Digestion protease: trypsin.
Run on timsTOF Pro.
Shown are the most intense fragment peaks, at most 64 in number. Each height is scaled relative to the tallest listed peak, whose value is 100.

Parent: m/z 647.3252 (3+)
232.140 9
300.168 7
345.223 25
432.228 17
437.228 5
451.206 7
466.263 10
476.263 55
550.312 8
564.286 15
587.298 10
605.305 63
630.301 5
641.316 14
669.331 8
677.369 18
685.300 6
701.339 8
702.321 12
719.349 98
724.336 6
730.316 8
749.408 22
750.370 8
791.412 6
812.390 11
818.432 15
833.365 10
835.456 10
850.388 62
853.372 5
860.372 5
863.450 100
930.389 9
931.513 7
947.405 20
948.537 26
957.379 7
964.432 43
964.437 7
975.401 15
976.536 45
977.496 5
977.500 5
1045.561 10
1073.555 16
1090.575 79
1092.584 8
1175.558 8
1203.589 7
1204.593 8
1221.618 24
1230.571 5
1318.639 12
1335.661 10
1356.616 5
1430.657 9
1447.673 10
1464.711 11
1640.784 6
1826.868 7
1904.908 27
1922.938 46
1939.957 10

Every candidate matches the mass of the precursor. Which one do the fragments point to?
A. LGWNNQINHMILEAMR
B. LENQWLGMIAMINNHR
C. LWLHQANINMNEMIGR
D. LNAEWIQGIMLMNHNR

C - LWLHQANINMNEMIGR. Number of matched b and y ions: 3 for A, 1 for B, 19 for C and 1 for D.

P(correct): 99%
Marked peaks: 232.140: y2; 300.168: b2; 345.223: y3; 432.228: b7++; 437.228: int. WLH; 451.206: int. HQAN; 476.263: y4; 550.312: b4; 587.298: y5-H2O; 605.305: y5; 641.316: p-H2O+++; 701.339: y6-H2O; 702.321: y6-NH3; 719.349: y6; 724.336: b12-NH3++; 749.408: b6; 812.390: y14-NH3++; 833.365: y7-NH3; 835.456: a7; 850.388: y7; 863.450: b7; 947.405: y8-NH3; 948.537: a8; 964.432: y8; 976.536: b8; 1073.555: b9-NH3; 1090.575: b9; 1204.593: b10-NH3; 1221.618: b10; 1318.639: b11-NH3; 1335.661: b11; 1447.673: b12-NH3; 1464.711: b12; 1640.784: y14; 1826.868: y15; 1939.957: p